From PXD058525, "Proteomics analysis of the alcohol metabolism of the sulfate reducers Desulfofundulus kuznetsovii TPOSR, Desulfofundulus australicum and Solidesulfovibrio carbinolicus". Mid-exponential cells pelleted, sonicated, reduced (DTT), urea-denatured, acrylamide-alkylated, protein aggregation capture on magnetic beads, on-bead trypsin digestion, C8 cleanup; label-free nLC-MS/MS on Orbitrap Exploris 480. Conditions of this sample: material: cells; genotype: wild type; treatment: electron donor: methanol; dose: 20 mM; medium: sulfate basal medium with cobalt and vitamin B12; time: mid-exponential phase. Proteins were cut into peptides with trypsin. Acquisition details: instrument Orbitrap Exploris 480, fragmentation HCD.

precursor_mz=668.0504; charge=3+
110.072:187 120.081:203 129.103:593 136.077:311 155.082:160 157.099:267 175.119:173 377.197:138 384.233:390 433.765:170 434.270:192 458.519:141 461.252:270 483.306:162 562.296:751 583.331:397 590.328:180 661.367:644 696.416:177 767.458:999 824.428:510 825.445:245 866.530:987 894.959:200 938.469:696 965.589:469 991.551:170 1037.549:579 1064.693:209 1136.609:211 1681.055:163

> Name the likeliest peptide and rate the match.
RLAANGLAVVVNYVTGQTR
Conf.: 0.99

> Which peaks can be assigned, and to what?
136.077  imm. Y
175.119  y1
384.233  b8++
433.765  b9++
461.252  y4
483.306  b10++
562.296  y5
583.331  b6
661.367  y6
696.416  b7
767.458  b8
824.428  y7
866.530  b9
938.469  y8
965.589  b10
1037.549  y9
1136.609  y10